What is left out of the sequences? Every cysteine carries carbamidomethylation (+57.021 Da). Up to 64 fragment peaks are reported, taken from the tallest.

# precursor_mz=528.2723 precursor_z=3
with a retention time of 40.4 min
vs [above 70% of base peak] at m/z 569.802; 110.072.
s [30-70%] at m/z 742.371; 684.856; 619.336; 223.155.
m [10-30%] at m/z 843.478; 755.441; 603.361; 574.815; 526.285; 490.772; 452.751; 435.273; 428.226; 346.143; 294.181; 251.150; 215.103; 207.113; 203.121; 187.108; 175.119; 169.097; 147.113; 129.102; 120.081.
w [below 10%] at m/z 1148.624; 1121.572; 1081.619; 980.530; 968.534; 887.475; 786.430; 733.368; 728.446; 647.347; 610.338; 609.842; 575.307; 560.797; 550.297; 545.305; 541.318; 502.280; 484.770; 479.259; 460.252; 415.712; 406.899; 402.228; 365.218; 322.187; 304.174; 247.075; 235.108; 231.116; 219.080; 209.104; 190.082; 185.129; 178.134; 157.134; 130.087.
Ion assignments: 175.12 (y1 +R) | 402.23 (y8++) | 452.75 (y9++ +T) | 526.29 (y10++ +F) | 569.80 (y11++ +S) | 619.34 (y12++ +V) | 684.86 (y13++ +M) | 742.37 (y14++ +D) | 215.10 (b2 +VD) | 346.14 (b3 +M) | 541.32 (y5-NH3) | 887.48 (y9-NH3) | 1121.57 (y11-NH3) | 560.80 (y11-H2O++) | 733.37 (y14-H2O++) | 187.11 (a2) | 203.12 (internal MV-CO) | 207.11 (internal SF-CO) | 219.08 (internal DM-CO) | 231.12 (internal MV) | 235.11 (internal SF) | 247.08 (internal DM) | 120.08 (F immonium)
Best hit: VDMVSFTGSTGIGRR (99%)
Molecular formula: C66H111N21O22S
Mass error: +1.1 ppm
Cleavages seen: 8 of 14
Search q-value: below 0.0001
Protein: Aldehyde dehydrogenase (FRAAL0315, Q0RTV7)
Position in protein: 236-250
Species: Frankia alni
Stretches of unproven order: G8-R14
Looks chimeric with: HIALPAHDLLHAFK [z=3] - 147.11 (y1) | 251.15 (b2) | 294.18 (y2) | 322.19 (b3) | 365.22 (y3) | 435.27 (b4) | 502.28 (y4) | 603.36 (b6) | 728.45 (y6) | 843.48 (y7) | 968.53 (b9) | 980.53 (y8) | 1081.62 (b10) | 1148.62 (y10)

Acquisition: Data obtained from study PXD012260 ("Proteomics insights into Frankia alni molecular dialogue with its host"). Sample source (organism): Frankia alni ACN14a. Recorded for this sample: strain: ACN14a. The protease used was trypsin. Mass spectrometer used: Q Exactive.